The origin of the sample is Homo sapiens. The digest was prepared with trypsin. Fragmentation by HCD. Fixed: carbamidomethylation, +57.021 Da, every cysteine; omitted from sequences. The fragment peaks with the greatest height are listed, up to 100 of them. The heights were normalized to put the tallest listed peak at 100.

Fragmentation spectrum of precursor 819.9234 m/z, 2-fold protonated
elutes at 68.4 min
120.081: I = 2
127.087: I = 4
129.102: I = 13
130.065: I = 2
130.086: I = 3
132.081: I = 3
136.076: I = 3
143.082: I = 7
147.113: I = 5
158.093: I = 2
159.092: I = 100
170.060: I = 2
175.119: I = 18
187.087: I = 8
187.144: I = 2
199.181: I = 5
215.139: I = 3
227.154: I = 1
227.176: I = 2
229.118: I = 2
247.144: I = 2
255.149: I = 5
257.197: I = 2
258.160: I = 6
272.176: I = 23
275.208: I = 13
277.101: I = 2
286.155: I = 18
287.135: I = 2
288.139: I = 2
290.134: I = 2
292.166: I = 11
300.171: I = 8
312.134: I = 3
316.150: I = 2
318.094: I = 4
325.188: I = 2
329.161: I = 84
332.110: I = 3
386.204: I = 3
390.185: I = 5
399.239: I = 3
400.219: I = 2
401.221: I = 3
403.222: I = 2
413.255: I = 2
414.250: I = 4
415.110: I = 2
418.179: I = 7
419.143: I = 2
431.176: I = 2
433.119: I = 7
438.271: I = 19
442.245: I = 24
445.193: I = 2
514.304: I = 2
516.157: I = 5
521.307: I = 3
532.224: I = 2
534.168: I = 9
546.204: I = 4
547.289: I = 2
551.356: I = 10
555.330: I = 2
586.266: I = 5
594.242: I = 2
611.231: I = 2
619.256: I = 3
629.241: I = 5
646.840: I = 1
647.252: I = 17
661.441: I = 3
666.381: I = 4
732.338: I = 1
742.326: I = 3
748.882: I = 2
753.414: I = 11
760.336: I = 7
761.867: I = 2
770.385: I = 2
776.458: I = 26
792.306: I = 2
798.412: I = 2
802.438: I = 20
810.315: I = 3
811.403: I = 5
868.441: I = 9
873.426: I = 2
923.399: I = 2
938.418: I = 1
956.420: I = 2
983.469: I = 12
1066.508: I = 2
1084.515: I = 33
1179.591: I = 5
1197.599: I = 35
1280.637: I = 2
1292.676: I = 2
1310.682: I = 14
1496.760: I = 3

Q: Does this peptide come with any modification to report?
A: Yes. To be listed: carbamylation on the N-terminus.

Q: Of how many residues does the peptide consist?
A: Length: 13 residues.

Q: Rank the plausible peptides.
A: [Carbamyl]-VWILTDDSDIYKK
Conf.: high

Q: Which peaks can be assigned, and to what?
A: 147.113 y1; 275.208 y2; 438.271 y3; 551.356 y4; 666.381 y5; 753.414 y6; 868.441 y7; 983.469 y8; 1084.515 y9; 1197.599 y10; 1310.682 y11; 1496.760 y12; 748.882 y12++; 143.082 b1; 329.161 b2; 442.245 b3; 555.330 b4; 129.102 y1-H2O; 130.086 y1-NH3; 257.197 y2-H2O; 1066.508 y9-H2O; 1179.591 y10-H2O; 1292.676 y11-H2O; 646.840 y11-H2O++; 414.250 a3; 811.403 p-NH3++; 187.144 int LT-CO; 199.181 int IL-CO; 215.139 int LT; 227.176 int IL; 229.118 int DI; 272.176 int WI-CO; 292.166 int YK; 300.171 int WI; 316.150 int SDI; 318.094 int DDS; 332.110 int TDD; 413.255 int WIL; 419.143 int TDDS; 431.176 int DSDI; 433.119 int DDSD; 445.193 int LTDD; 514.304 int WILT; 136.076 imm(Y); 159.092 imm(W)

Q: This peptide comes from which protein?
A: WD repeat-containing protein 75 (WDR75, Q8IWA0), residues 472 to 484.